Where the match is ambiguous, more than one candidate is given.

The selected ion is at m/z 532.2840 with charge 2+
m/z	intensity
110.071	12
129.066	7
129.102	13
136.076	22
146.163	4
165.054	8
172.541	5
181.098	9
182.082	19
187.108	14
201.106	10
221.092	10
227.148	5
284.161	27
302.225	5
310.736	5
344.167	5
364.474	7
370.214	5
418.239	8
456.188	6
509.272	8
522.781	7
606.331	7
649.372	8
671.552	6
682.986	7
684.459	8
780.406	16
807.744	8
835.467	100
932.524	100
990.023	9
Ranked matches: {"MPPTKPQPPA": "99%"}
Mods: none
Chemical formula: C48H78N12O13S
Calculated mass: 1062.5532 Da
Explained intensity: 59%
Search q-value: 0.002
From protein: Programmed cell death 6-interacting protein (PDCD6IP, Q8WUM4)
Neutral mass: 1062.553 Da
Labelled peaks: 932.524 y9, 835.467 y8, 284.161 y3, 780.406 b7, 187.108 y2, 201.106 a2, 509.272 y5, 418.239 y8++, 649.372 int PPTKPQ

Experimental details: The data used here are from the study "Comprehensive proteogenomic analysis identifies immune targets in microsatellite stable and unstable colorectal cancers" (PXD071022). Sample organism: Homo sapiens. Take into account that no protease digestion was applied to these peptides. Which instrument? Orbitrap Ascend.